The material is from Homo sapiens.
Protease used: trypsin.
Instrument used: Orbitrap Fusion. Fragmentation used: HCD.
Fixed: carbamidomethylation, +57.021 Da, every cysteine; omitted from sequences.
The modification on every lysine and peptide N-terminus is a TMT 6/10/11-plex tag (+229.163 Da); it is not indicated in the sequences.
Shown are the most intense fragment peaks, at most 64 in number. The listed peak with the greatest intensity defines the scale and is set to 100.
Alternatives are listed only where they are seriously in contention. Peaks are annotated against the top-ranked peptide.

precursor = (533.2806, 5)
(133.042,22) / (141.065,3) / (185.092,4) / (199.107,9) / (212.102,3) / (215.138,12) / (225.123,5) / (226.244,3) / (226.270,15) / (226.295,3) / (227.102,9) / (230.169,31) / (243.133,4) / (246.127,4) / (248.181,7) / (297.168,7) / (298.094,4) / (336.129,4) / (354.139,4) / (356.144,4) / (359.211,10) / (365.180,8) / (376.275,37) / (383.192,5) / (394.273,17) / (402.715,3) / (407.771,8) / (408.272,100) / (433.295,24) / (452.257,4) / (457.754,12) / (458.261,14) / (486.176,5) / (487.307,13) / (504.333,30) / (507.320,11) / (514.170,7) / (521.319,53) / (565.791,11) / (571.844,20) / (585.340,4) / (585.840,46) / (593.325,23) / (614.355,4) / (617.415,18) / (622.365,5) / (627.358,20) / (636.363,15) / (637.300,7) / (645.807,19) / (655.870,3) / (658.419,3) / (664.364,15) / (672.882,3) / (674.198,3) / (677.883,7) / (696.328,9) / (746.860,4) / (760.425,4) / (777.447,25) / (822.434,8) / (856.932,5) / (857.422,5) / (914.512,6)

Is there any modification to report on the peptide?
No, none.

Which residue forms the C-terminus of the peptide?
The residue is lysine (K).

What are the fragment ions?
408.272 = b3++; 521.319 = b5++; 585.840 = b6++; 376.275 = y1; 230.169 = tag ion; 504.333 = y2; 777.447 = y4; 133.042 = immonium C(cam); 627.358 = b7-H2O++; 645.807 = y8++; 617.415 = y3; 636.363 = b7++; 487.307 = y2-NH3; 457.754 = y5++; 565.791 = y7++; 359.211 = b1; 227.102 = int(PE); 696.328 = y9++; 199.107 = int(PE-CO); 677.883 = b8-H2O++; 637.300 = y8-NH3++; 514.170 = int(CSEH); 914.512 = y5; 356.144 = int(PEE); 298.094 = int(HC); 354.139 = int(SEH); 760.425 = y4-NH3; 746.860 = y10++; 336.129 = int(SEH-H2O)

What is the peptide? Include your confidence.
EVKPEETTCSEHCLQK
P(correct): 99%

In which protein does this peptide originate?
Mitochondrial import inner membrane translocase subunit Tim9 (TIMM9, Q9Y5J7), residues 40 to 55.

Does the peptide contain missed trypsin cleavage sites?
Missed cleavages: none.

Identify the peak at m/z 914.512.
At m/z 914.512: y5, corresponding to the last 5 residues (HCLQK), charge 1+.